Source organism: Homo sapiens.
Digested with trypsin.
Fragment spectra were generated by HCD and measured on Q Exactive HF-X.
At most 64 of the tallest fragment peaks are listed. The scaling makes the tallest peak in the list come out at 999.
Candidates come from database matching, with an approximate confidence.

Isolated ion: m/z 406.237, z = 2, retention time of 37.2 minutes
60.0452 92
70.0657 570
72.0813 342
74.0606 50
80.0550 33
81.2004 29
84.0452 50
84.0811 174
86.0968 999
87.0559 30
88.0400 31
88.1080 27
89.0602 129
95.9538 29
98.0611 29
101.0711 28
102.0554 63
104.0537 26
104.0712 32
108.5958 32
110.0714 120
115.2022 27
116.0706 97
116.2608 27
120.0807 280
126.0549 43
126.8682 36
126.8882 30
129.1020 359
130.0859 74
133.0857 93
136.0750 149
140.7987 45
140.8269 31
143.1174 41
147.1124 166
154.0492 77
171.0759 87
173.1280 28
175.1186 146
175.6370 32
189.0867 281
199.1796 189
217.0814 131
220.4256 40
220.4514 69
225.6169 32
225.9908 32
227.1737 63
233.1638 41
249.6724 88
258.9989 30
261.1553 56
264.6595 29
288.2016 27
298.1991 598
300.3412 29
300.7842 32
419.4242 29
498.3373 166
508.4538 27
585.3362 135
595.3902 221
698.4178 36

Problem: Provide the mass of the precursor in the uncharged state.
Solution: In daltons, 810.459, from (m/z − 1.00728) × 2.

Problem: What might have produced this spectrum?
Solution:
1. SEPPLLR, fairly high, 85%

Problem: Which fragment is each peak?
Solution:
mz,ion
86.10,immonium L/I
298.20,y5²⁺
70.07,immonium P
189.09,a2
595.39,y5
199.18,internal-LL-CO
498.34,y4
175.12,y1
217.08,b2
60.05,a1
249.67,y4²⁺
102.06,immonium E
227.17,internal-LL
84.05,immonium E-H2O
288.20,y2

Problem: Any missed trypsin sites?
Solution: No.

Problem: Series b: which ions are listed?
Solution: b2.

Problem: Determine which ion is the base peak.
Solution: The peak at m/z 86.0968 is immonium L/I: the immonium ion of leucine or isoleucine.